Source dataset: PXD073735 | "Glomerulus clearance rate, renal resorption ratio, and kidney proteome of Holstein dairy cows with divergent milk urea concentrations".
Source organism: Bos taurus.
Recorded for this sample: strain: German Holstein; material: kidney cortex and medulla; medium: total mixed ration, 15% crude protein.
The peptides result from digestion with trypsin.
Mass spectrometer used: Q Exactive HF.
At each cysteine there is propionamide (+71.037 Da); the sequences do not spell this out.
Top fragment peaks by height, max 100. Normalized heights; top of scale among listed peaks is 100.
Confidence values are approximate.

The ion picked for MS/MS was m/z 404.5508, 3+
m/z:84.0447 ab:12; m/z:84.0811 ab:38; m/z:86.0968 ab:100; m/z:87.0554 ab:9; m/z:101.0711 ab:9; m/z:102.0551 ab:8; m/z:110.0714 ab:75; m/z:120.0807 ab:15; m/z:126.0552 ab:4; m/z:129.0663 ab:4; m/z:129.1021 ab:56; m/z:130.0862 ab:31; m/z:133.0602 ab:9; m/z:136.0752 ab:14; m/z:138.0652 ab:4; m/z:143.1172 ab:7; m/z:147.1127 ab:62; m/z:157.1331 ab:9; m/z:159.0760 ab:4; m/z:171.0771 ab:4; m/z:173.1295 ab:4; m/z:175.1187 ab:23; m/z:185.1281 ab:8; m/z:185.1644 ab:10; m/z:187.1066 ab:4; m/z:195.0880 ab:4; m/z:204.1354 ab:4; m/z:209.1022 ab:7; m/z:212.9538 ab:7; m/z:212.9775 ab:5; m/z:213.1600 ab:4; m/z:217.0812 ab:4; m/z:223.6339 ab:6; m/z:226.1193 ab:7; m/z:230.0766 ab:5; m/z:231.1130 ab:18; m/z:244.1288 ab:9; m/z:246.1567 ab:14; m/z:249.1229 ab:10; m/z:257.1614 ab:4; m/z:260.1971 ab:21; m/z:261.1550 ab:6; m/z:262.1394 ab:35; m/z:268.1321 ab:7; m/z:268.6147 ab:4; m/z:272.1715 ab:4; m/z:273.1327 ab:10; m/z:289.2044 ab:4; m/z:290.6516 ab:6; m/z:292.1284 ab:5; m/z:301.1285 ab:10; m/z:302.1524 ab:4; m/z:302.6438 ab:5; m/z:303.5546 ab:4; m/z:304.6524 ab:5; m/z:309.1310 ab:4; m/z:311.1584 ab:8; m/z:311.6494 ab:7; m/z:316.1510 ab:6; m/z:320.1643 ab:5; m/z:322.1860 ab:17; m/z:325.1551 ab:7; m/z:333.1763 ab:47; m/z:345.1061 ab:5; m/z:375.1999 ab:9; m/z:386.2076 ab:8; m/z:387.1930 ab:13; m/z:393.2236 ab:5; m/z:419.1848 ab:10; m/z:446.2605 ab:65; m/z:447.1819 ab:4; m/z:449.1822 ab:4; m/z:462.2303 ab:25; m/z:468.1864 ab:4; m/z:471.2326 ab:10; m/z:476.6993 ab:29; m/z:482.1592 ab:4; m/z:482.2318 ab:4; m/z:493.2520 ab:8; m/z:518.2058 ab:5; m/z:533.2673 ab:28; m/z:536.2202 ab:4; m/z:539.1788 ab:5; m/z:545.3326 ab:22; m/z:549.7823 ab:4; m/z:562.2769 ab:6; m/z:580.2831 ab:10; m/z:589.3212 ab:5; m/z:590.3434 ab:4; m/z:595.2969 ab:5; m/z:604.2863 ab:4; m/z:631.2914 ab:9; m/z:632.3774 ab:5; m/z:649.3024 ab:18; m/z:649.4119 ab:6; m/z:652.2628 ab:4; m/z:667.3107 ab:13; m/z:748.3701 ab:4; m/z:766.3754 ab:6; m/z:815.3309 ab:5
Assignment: IAHGNSSVLADK (very strong, 99%)
Mods: none; Molecular formula: C51H86N16O18; Matched intensity: 58%; Protein match: Monofunctional C1-tetrahydrofolate synthase, mitochondrial (MTHFD1L, Q0VCR7); Residues: 682-693; Peptide ends: one end was not made by the enzyme; Residues the ladder does not order: G4-N5
Identified fragments: imm(L/I) at 86.0968 | imm(H) at 110.0714 | y4 at 446.2605 | y1 at 147.1127 | y1-H2O at 129.1021 | y3 at 333.1763 | imm(K-NH3) at 84.0811 | y2 at 262.1394 | y1-NH3 at 130.0862 | b11++ at 533.2673 | y5 at 545.3326 | b7-H2O at 649.3024 | b3 at 322.1860 | b7 at 667.3107 | int(VL-CO) at 185.1644 | b6 at 580.2831 | a2 at 157.1331 | imm(N) at 87.0554 | y2-H2O at 244.1288 | b2 at 185.1281 | b5 at 493.2520 | b7-H2O++ at 325.1551 | int(AH) at 209.1022 | b6-H2O at 562.2769 | y4++ at 223.6339 | y3-NH3 at 316.1510 | int(VL) at 213.1600 | int(HGN) at 309.1310 | int(HG) at 195.0880 | y11++ at 549.7823 | b8-H2O at 748.3701 | int(SV) at 187.1066